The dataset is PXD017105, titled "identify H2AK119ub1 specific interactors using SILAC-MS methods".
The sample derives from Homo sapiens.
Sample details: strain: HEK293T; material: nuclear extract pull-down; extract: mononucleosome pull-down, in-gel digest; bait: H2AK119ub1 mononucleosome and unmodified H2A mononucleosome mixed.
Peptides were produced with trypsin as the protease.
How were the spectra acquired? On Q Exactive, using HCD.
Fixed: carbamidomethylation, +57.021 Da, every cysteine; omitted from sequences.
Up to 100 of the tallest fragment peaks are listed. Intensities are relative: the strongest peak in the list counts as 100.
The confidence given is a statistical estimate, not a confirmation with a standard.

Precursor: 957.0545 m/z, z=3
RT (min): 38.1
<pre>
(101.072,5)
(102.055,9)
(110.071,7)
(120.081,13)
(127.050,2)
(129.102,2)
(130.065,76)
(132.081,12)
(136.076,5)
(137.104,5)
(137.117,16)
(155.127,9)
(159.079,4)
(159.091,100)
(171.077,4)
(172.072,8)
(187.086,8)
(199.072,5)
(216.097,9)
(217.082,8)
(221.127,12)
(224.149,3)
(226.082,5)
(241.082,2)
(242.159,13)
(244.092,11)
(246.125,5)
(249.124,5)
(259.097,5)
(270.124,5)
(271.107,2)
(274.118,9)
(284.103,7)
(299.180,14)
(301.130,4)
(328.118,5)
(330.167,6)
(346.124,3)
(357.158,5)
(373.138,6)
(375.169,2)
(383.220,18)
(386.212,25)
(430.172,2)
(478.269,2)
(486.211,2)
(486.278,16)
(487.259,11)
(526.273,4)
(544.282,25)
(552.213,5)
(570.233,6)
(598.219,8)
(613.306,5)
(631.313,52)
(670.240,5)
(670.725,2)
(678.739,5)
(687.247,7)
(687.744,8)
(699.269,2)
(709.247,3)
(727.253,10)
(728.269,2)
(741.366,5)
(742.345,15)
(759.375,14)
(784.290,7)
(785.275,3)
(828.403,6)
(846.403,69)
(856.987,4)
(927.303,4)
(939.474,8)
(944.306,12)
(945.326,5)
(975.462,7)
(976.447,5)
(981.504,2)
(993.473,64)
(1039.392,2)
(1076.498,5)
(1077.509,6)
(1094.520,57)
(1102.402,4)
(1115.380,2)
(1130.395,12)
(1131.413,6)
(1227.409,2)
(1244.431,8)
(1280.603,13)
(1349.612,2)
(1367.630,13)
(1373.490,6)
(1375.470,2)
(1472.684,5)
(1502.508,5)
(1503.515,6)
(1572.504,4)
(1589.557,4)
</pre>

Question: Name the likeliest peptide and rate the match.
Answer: {"GNSSDHEGCWNEESWTFSQSGTSGSK(+8.01)": 0.99}

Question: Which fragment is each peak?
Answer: imm. Q = 101.07; imm. E = 102.06; imm. H = 110.07; imm. F = 120.08; y1-H2O = 137.12; y1 = 155.13; imm. W = 159.09; b2 = 172.07; ES-H2O internal = 199.07; SQ internal = 216.10; ES internal = 217.08; TF-CO internal = 221.13; y2-H2O = 224.15; NE-H2O internal = 226.08; y2 = 242.16; NE internal = 244.09; SW-CO internal = 246.13; TF internal = 249.12; SW internal = 274.12; y3 = 299.18; WN internal = 301.13; EES internal = 346.12; NEE internal = 373.14; y4 = 386.21; WNE internal = 430.17; y5 = 487.26; y6-H2O = 526.27; y6 = 544.28; b6 = 598.22; y7-H2O = 613.31; y7 = 631.31; b12-NH3^2 = 678.74; b12^2 = 687.25; b12^2 13C = 687.74; a7 = 699.27; b7-H2O = 709.25; b7 = 727.25; y8-H2O = 741.37; y8-NH3 = 742.35; y8 = 759.38; b8 = 784.29; y9-H2O = 828.40; y9 = 846.40; b9 = 944.31; y10-H2O = 975.46; y10-NH3 = 976.45; y10 = 993.47; y11-H2O = 1076.50; y11-H2O 13C = 1077.51; y11 = 1094.52; a10 = 1102.40; b10 = 1130.40; b11-NH3 = 1227.41; b11 = 1244.43; y12 = 1280.60; y13-H2O = 1349.61; y13 = 1367.63; b12 = 1373.49; b13 = 1502.51; b13 13C = 1503.52; b14 = 1589.56

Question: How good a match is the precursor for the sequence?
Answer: The error is +0.3 ppm relative to the theoretical m/z of 957.0542.

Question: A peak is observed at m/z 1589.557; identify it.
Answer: At m/z 1589.557: b14, corresponding to the first 14 residues (GNSSDHEGCWNEES), charge 1+.

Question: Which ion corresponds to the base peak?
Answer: m/z 159.091 represents imm. W, namely the immonium ion of tryptophan.

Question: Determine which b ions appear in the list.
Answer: b2, b6, b7, b8, b9, b10, b11, b12, b13 and b14.